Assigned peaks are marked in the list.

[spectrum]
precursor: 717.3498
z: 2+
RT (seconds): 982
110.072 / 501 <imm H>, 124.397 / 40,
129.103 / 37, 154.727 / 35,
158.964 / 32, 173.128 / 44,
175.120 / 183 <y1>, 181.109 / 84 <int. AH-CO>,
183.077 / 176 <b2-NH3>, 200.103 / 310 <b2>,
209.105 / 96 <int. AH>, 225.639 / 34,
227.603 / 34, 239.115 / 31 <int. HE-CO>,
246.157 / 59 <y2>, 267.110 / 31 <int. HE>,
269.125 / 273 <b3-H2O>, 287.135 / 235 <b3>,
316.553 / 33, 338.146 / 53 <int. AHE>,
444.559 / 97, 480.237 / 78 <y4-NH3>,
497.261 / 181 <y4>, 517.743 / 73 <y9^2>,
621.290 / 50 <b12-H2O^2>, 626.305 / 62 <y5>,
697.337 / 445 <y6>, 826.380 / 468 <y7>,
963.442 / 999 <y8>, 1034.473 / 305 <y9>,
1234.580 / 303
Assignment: AQSLAHEAEHNAR (high)
PTMs: none
Precursor error: +3.0 ppm
Bonds covered: 10 of 12
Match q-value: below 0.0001
Source protein: Methyl-accepting chemotaxis protein (HMPREF9195_02195, A0AA87NPN1)
Protein positions: 93-105
Neutral mass: 1432.685 Da

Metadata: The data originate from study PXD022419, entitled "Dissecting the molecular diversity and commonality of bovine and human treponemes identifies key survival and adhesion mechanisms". Recorded for this sample: material: cell pellet. The protease used was trypsin. Instrument | Q Exactive.